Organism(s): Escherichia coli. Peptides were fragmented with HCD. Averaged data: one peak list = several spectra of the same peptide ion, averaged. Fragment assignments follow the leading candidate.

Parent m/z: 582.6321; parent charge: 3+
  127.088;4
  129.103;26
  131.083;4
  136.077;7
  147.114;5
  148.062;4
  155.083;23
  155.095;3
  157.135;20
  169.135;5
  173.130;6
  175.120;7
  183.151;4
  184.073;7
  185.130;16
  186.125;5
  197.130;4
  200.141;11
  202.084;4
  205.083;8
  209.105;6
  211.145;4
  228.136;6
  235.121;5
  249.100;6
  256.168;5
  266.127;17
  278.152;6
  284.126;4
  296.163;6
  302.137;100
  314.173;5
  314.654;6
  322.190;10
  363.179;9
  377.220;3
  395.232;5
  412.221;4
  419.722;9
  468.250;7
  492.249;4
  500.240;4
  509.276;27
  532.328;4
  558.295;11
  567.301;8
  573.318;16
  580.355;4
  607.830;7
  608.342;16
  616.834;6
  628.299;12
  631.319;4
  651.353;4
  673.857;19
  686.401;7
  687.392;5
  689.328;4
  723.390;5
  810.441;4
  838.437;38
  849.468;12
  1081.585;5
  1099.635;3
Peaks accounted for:
129.103 → y1-H2O+
147.114 → y1+
157.135 → a2+
185.130 → b2+
256.168 → b3+
689.328 → y12++
Rank 1: AIAIAQFNDDSPEARK (90%)
Theoretical neutral mass: 1744.8744 Da
Intensity explained: 12%
Bond coverage: 4 of 15
Taxon: Escherichia coli
Order not shown by the fragments: A1-I2, A5-R15